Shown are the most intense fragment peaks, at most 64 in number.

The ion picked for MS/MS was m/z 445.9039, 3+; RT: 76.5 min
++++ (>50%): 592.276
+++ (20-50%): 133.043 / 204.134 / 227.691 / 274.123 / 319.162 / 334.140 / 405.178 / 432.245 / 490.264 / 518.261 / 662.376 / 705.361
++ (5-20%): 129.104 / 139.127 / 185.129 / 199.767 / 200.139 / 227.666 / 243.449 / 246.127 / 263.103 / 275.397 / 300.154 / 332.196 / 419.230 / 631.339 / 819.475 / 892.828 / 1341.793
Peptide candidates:
- LADFALLC[+57.0215]LDGK (99%)
Modified residues: carbamidomethylation on C8 | Elemental formula: C60H98N14O18S | Monoisotopic mass: 1334.6904 Da | Explained intensity: 76% | Bond coverage: 8 of 11 | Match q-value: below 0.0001 | Protein: Lactotransferrin (LTF, P02788) | Neutral mass: 1334.690 Da | Order taken from the database: L1-A2, F4-A5, G11-K12
Assignments:
592.28	y5
705.36	y6
204.13	y2
518.26	b5
432.25	y4
334.14	int ADF
319.16	y3
133.04	imm C(cam)
274.12	int LC[+57.0215]
405.18	int ADFA
490.26	a5
631.34	b6
185.13	b2
263.10	int DF
300.15	b3
246.13	int LC[+57.0215]-CO
332.20	int FAL
129.10	y1-H2O

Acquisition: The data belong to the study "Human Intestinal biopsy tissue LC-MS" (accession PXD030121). Derived from Homo sapiens. Conditions of this sample: material: colon biopsy tissue; clinical group: severe ulcerative colitis; treatment: none (no infliximab history). Enzymatic digestion was performed using trypsin. MS instrument: Orbitrap Exploris 480 | fragmentation: HCD.